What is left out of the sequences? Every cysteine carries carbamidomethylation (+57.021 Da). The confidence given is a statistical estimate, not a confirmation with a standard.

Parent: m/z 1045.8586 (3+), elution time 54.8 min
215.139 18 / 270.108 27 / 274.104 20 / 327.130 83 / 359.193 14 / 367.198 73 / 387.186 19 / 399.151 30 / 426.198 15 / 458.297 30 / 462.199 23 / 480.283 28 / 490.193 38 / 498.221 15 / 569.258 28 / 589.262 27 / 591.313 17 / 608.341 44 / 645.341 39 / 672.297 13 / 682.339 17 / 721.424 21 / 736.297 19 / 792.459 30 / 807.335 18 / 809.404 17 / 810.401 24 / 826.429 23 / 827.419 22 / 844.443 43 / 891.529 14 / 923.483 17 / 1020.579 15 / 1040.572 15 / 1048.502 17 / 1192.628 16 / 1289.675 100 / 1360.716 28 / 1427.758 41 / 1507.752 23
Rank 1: TLTSVDNLPVPNDYVM(+15.99)APGDEVAIQIYGK (secure)
Elemental formula: C139H219N33O47S | Monoisotopic mass: 3134.5482 Da | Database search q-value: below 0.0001 | Source protein: Periplasmic protein involved in polysaccharide export (VSAL_I0277, B6EPI2) | Position in protein: 104-132 | Protein's organism: Aliivibrio salmonicida | Observed mass: 3134.554 Da | Order not fixed by the main ion series: T1-L2, T3-L8, P9-V10, P11-V15, G19-D20, Y27-K29
Peak assignments:
b2+: 215.139
PGD internal: 270.108
PND internal: 327.130
y3+: 367.198
PGDE internal: 399.151
VPND internal: 426.198
y4+: 480.283
PNDY internal: 490.193
PGDEV internal: 498.221
PGDEVA internal: 569.258
PNDYV internal: 589.262
y5-NH3+: 591.313
y5+: 608.341
y12++: 645.341
y6+: 721.424
PNDYVM(+15.99) internal: 736.297
y7+: 792.459
b8-H2O+: 826.429
b8-NH3+: 827.419
b8+: 844.443
y8+: 891.529
b9-H2O+: 923.483
y9+: 1020.579
b10+: 1040.572
y19++: 1048.502
y11+: 1192.628
y12+: 1289.675
y13+: 1360.716
y14+: 1507.752

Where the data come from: organism=Aliivibrio salmonicida LFI1238. The study tests whether the fish pathogen Aliivibrio salmonicida LFI1238 can degrade and use chitin despite gene decay in its chitinolytic pathway. Proteomics was done on cultures grown on beta-chitin as the sole carbon source, split into supernatant, cell pellet and substrate-bound fractions, to detect the chitinase and lytic polysaccharide monooxygenases. Sample conditions: strain: LFI1238; medium: minimal medium with 1% beta-chitin as sole carbon source; time: mid-exponential phase. Enzymatic digestion was performed using trypsin. Fragmentation by HCD; spectra measured on Q Exactive.